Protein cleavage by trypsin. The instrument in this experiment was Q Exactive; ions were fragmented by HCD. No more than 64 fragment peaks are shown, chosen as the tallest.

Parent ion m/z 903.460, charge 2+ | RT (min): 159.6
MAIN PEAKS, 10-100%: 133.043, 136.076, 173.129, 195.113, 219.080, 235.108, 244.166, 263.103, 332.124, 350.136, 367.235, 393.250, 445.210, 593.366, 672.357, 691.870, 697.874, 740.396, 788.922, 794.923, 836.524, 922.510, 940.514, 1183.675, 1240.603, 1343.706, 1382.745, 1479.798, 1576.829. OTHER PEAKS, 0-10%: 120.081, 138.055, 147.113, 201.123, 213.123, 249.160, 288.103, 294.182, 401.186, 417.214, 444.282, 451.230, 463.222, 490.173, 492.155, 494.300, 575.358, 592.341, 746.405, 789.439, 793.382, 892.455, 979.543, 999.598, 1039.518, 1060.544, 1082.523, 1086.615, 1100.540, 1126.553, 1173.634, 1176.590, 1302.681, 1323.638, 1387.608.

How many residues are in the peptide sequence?
It contains 16 residues.

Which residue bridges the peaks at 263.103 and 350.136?
Gap 87.033: serine (S), residue mass 87.032.

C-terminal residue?
Lysine (K)

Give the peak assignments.
147.11,y(1) +K
244.17,y(2) +P
444.28,y(4) +TV
836.52,y(8)
999.60,y(9) +Y
1086.62,y(10) +S
1183.68,y(11) +P
592.34,y(11)(2+)
1343.71,y(12) +C[Carbamidomethyl]
672.36,y(12)(2+)
263.10,b(2) +DF
350.14,b(3) +S
463.22,b(4) +I
332.12,b(3)-18
445.21,b(4)-18
235.11,a(2)
173.13,internal-SI-28
195.11,internal-PP
201.12,internal-SI
294.18,internal-PPV
393.25,internal-PPVV
494.30,internal-PPVVT
593.37,internal-PPVVTV
120.08,imm(F)
133.04,imm(C(cam))
136.08,imm(Y)

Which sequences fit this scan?
DFSIC[Carbamidomethyl]PSYPPVVTVPK [99%]
Further peaks fit a co-eluting peptide: AM[Oxidation]SIM[Oxidation]NSFVNDIFER, charge 2, m/z 903.41; its peaks: b(2) 219.08, y(3) 451.23, y(6) 793.38, y(7) 892.46, y(8) 1039.52, y(9) 1126.55, y(10) 1240.60